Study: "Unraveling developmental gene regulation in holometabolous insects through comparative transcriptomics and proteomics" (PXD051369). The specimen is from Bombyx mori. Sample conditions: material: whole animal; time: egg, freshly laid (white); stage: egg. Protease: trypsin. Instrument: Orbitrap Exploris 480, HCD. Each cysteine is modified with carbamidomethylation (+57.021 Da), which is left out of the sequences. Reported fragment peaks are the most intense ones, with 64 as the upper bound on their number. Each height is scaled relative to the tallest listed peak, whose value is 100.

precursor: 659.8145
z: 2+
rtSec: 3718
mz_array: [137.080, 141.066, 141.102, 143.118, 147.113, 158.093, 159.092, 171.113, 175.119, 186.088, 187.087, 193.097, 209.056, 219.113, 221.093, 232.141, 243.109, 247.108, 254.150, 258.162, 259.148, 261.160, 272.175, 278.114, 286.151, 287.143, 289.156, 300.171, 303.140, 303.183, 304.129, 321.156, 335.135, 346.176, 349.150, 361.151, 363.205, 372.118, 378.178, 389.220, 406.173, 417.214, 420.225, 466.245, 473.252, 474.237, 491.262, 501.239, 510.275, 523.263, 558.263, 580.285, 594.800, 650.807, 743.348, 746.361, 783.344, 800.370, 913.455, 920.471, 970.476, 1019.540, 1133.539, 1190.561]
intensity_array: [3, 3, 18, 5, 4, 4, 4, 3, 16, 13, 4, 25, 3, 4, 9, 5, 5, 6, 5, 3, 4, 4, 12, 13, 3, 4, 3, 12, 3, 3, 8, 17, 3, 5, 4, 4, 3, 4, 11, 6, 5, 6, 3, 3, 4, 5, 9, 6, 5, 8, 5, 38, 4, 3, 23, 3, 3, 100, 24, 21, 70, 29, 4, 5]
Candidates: {"GAGYGLGYGGYAGR": "almost certain"}
PTMs: none
Chemical formula: C59H83N17O18
Mass error: +3.2 ppm
Backbone bonds with an ion: 11 of 13
Neutral mass: 1317.614 Da
Specificity: one end was not made by the enzyme
Annotated peaks:
y8 800.37
y10 970.48
y6 580.29
internal-GY-CO 193.10
y9 913.46
y7 743.35
a4 321.16
y1 175.12
internal-GYG 278.11
b3 186.09
a5 378.18
internal-GY 221.09
y5 523.26
y12 1190.56
b7-H2O 558.26
y2 232.14
b5 406.17
internal-GL-CO 143.12
b4 349.15
a3 158.09
y11 1133.54
y8-NH3 783.34
y3-NH3 286.15
internal-GL 171.11
internal-GYGG 335.14
parent-H2O^2 650.81
y4 466.25